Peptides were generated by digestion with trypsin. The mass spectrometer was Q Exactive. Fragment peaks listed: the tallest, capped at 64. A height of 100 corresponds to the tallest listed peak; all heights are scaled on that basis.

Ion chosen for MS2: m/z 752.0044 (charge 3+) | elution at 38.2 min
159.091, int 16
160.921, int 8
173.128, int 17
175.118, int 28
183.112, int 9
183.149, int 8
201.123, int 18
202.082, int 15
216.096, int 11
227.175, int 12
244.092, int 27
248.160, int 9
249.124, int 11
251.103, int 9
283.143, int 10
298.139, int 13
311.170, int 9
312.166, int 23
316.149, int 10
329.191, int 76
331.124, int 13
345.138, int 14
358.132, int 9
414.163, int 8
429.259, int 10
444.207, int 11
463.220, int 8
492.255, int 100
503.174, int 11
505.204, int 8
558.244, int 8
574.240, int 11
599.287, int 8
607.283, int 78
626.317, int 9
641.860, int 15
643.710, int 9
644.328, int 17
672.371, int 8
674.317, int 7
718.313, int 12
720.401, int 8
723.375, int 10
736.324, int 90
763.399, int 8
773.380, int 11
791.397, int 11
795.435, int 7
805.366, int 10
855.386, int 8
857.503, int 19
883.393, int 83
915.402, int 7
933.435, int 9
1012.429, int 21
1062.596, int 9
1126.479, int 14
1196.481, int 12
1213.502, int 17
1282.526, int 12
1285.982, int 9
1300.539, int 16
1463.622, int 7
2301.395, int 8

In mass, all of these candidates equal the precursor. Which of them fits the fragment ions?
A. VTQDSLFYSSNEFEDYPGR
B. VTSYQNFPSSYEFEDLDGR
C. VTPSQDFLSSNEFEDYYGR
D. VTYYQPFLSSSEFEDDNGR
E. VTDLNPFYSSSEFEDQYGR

Best fit: A
b and y ions matched to peaks: 15 for A, 2 for B, 2 for C, 2 for D and 3 for E.

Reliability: very high, 99%
What each peak is: a2 = 173.128, y1 = 175.118, b2-18 = 183.112, b2 = 201.123, internal SN = 202.082, internal QD-28 = 216.096, internal QD = 244.092, internal YS = 251.103, internal DSL-18 = 298.139, b3-18 = 311.170, y3-17 = 312.166, internal DSL = 316.149, y3 = 329.191, internal QDS = 331.124, internal TQD = 345.138, b4 = 444.207, internal DSLF = 463.220, y4 = 492.255, y5 = 607.283, b6-18 = 626.317, b6 = 644.328, y6-18 = 718.313, y6 = 736.324, a7 = 763.399, b7-18 = 773.380, b7 = 791.397, y7 = 883.393, y8 = 1012.429, y9 = 1126.479, y10-17 = 1196.481, y10 = 1213.502, y11-18 = 1282.526, y11 = 1300.539, y12 = 1463.622